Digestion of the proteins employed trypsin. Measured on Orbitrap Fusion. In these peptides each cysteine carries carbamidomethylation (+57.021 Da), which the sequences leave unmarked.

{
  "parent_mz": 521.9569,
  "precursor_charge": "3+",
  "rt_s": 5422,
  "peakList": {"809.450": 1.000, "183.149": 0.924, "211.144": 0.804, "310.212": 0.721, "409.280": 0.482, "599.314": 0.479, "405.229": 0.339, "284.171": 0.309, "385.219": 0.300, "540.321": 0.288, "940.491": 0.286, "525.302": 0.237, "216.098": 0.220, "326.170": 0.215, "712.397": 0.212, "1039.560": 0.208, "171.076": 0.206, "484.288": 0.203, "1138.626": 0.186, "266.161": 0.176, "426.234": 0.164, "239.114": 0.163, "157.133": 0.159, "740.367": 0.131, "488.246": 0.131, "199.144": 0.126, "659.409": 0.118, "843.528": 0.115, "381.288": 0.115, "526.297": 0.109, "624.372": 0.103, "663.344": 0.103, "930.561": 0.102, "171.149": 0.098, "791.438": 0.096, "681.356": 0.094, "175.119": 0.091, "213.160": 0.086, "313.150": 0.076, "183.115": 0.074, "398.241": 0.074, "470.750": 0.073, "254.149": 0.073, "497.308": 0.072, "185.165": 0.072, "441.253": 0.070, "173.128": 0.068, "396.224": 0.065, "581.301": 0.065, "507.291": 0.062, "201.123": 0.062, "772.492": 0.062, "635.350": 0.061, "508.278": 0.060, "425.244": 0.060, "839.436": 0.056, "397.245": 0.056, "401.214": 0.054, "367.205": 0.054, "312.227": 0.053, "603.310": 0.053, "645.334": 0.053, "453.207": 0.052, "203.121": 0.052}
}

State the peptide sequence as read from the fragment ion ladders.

For the precursor at m/z 521.9569 in charge state 3+, the neutral mass is 1562.849 Da.

The y series is read from the C-terminus and starts from water plus a proton (19.018):
y2 284.171: +265.153 = a gap, perhaps H + K
y3 385.219: +101.048 = T
y4 484.288: +99.069 = V
y5 599.314: +115.026 = D
y6 712.397: +113.083 = L/I
y7 809.450: +97.053 = P
y8 940.491: +131.041 = M
y9 1039.560: +99.069 = V
y10 1138.626: +99.066 = V
Final y -> MH+: 425.23 = unidentified residues

b ladder, starting at 1.007 for a proton, read from the N-terminus:
b(n) 216.098: +215.091 = a gap, perhaps N + T, or Q + S
b(n) 313.150: +97.052 = P
b(n) 426.234: +113.084 = L/I
b(n) 525.302: +99.068 = V
b(n) 624.372: +99.070 = V

Combined: <215.091>PLVVMPLDVT<265.153>. These steps give only the mass of each gap. Each L may be isoleucine.

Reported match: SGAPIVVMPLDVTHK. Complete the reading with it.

SGA weighs 215.091, for the gap of 215.091.
HK weighs 265.154, for the gap of 265.153.
The peptide's calculated mass is 1562.849 Da.

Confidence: secure, 99%
Fragment assignments: y(7)+ 809.450, int PI-CO 183.149, int PI 211.144, int PIV 310.212, int PIVV 409.280, y(5)+ 599.314, y(7)++ 405.229, y(2)+ 284.171, y(3)+ 385.219, int PIVVM 540.321, y(8)+ 940.491, b(6)+ 525.302, b(3)+ 216.098, int PLD 326.170, y(6)+ 712.397, y(9)+ 1039.560, y(4)+ 484.288, y(10)+ 1138.626, y(2)-H2O+ 266.161, b(5)+ 426.234, int TH 239.114, int VV 199.144, b(7)+ 624.372, int PLDVTH 663.344, int VV-CO 171.149, y(7)-H2O+ 791.438, int IV 213.160, b(4)+ 313.150, a(5)+ 398.241, y(8)++ 470.750, a(6)+ 497.308, int IV-CO 185.165, int VMPL 441.253, int VT-CO 173.128, y(7)-H2O++ 396.224, y(5)-H2O+ 581.301, b(6)-H2O+ 507.291, int VT 201.123, y(3)-H2O+ 367.205, int IVV 312.227, int DVTH 453.207